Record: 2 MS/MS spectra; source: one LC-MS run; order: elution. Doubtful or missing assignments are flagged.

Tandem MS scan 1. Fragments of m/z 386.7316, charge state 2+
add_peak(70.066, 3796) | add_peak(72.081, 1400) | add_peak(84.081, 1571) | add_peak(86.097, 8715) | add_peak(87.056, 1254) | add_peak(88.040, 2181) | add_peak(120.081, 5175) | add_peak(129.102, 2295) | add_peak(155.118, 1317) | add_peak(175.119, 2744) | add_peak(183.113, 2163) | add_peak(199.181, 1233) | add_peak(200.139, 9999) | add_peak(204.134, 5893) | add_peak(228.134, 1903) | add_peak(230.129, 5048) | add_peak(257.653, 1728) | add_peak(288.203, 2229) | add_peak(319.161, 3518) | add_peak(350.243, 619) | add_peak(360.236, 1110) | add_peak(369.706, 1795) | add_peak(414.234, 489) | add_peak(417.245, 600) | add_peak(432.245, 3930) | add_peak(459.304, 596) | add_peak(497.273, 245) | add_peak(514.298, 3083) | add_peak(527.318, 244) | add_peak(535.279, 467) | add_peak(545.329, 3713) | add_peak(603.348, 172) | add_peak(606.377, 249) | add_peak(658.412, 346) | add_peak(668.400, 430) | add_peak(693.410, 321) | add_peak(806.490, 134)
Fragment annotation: 319.161 is y3 +GDK, 432.245 is y4 +I, 545.329 is y5 +L, 228.134 is b2 +LN, 129.102 is y1-H2O, 414.234 is y4-H2O, 527.318 is y5-H2O, 200.139 is a2, 84.081 is imm K-NH3, 86.097 is imm L/I, 87.056 is imm N, 88.040 is imm D
Candidate: LNLIGDK
Assignment confidence: low, 50%

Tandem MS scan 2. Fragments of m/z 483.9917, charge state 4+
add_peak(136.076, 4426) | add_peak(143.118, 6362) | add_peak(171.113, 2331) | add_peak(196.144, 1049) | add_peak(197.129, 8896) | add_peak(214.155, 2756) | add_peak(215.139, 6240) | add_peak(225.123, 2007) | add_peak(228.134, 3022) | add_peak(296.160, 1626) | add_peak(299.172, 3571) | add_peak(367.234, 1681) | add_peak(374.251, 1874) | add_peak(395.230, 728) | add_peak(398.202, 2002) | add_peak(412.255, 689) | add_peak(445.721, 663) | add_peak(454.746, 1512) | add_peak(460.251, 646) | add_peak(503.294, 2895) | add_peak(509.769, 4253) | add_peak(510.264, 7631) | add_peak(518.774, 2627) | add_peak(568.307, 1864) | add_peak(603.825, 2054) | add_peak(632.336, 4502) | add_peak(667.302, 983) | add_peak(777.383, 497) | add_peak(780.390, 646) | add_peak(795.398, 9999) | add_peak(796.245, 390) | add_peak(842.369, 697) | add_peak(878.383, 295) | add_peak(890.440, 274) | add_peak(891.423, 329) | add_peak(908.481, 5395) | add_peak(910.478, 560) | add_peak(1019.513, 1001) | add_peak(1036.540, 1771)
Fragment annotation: none
Candidate: no reliable match
Part of the spectrum fits: ELAVQIYEEARK (3+, m/z 483.60): 374.251 is y3, 503.294 is y4, 632.336 is y5, 795.398 is y6, 908.481 is y7, 1036.540 is y8

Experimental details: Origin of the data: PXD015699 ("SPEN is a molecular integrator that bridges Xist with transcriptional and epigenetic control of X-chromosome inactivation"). The sample material stems from Mus musculus. Recorded for this sample: material: nuclear extract; extract: GFP-trap immunoprecipitate. Cleavage enzyme: trypsin. Measured on Q Exactive HF-X (HCD).